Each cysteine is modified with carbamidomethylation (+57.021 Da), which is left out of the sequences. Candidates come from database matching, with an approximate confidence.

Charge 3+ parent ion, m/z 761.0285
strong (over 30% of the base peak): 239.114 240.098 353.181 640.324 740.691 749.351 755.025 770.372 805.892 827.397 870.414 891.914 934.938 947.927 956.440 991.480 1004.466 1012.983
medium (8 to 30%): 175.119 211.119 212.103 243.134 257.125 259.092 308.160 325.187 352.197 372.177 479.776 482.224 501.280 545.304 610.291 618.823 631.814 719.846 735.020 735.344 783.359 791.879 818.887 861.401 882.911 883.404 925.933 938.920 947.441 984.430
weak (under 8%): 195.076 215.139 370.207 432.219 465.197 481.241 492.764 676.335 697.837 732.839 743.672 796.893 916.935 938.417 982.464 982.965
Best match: QQIEEATSDYDREK(carb)LQER, probability 75%
Neutral mass: 2280.064 Da
What each peak is:
755.025 → precursor-18(3+)
240.098 → b2-17
827.397 → y13(2+)
239.114 → b2-18
956.440 → y15(2+)
1012.983 → y16(2+)
947.927 → y15-17(2+)
640.324 → y9(2+)
353.181 → b3-17
891.914 → y14(2+)
1004.466 → y16-17(2+)
883.404 → y14-17(2+)
501.280 → y7(2+)
818.887 → y13-17(2+)
791.879 → y12(2+)
175.119 → y1
257.125 → b2
243.134 → IE internal
352.197 → b3-18
631.814 → y9-17(2+)
947.441 → y15-18(2+)
783.359 → b7-17
259.092 → EE internal
482.224 → b4-17
984.430 → b9-18
610.291 → b5-18
545.304 → y4
882.911 → y14-18(2+)
372.177 → IEE internal
215.139 → IE-28 internal
492.764 → y7-17(2+)
732.839 → y11-17(2+)
432.219 → y3
481.241 → b4-18
697.837 → y10(2+)
370.207 → b3

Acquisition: Enzyme used for proteolysis: trypsin. Run on Q Exactive, fragmented with HCD.